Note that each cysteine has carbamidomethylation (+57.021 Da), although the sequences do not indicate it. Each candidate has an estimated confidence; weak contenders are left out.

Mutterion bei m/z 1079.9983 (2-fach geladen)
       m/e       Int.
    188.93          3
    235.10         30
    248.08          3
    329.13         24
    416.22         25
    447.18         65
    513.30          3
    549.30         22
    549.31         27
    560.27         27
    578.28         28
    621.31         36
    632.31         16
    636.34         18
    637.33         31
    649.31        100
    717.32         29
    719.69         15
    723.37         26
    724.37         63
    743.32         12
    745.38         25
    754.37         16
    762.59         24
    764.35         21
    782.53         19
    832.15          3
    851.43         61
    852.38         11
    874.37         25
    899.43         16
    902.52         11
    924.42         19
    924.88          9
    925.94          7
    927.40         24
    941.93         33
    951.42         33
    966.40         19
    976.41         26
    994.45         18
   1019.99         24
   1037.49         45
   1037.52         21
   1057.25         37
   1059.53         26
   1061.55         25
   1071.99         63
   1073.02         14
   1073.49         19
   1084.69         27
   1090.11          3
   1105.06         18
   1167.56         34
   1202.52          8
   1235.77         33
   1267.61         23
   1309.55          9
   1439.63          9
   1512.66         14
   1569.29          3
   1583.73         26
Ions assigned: 549.31 is y4 | 636.34 is y5 +S | 723.37 is y6 +S | 851.43 is y7 +Q | 1037.52 is y8 +W | 1267.61 is y10 +TE | 578.28 is b5 | 649.31 is b6 +A | 764.35 is b7 +D | 447.18 is b4-H2O | 560.27 is b5-H2O | 976.41 is b9-NH3
Peptide: SFETLADQTEWQSSNLFR (0.99)
Modified residues: none
Formula: C95H139N25O33
Mass error: -6.8 ppm
Explained intensity: 29%
Order not shown by the fragments: S1-L5, T9-E10, N15-R18

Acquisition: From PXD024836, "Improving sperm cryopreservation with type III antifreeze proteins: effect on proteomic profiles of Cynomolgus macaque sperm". Experimental condition: organism: Macaca fascicularis; material: sperm. The proteins had been digested by trypsin. Instrument | timsTOF Pro.